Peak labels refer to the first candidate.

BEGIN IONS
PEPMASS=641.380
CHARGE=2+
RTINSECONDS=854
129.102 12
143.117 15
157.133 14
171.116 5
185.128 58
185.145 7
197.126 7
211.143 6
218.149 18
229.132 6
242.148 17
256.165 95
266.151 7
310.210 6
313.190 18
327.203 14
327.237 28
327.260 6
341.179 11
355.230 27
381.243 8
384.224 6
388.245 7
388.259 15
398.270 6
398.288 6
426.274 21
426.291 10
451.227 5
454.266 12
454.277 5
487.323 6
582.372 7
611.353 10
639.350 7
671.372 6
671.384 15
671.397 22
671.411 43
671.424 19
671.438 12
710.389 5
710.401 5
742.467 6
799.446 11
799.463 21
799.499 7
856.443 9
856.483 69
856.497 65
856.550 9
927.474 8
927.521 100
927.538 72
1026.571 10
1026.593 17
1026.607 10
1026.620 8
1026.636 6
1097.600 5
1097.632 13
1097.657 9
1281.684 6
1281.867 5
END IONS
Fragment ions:
y2 +KA 218.149
y4 +GI 388.259
y5 +V 487.323
y7 +PS 671.411
y9 +GA 799.463
y10 +G 856.483
y11 +A 927.521
y12 +V 1026.593
y13 +A 1097.632
b2 +LA 185.128
b3 +A 256.165
b4 +V 355.230
b5 +A 426.274
b8 +GGA 611.353
y7-18^2 327.203
a2 157.133
a4 327.237
int(AAV) 242.148
int(PSVG) 341.179
int(PSVGI) 454.266
Best hit: LAAVAGGAPSVGIKA (near certain, 99%)
Modified residues: none | Calculated mass: 1280.7452 Da | Explained intensity: 55% | Cleavages seen: 9 of 14 | From protein: Proteasome subunit alpha type-2 (PSMA2, P25787) | Position in protein: 26-40 | Measured neutral mass: 1280.745 Da

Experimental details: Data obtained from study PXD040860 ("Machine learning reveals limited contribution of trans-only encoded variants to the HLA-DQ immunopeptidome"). The sample originates from Homo sapiens. The sample: run type: fraction series; strain: IHW09090; material: HLA-homozygous B lymphoblastoid cells; medium: RPMI with 15% fetal bovine serum and sodium pyruvate; extract: HLA-DQ-bound peptides (SPVL3 antibody affinity eluate); fraction: RP-HPLC fraction 19. The peptides were analyzed without enzymatic digestion. MS used: TripleTOF 5600.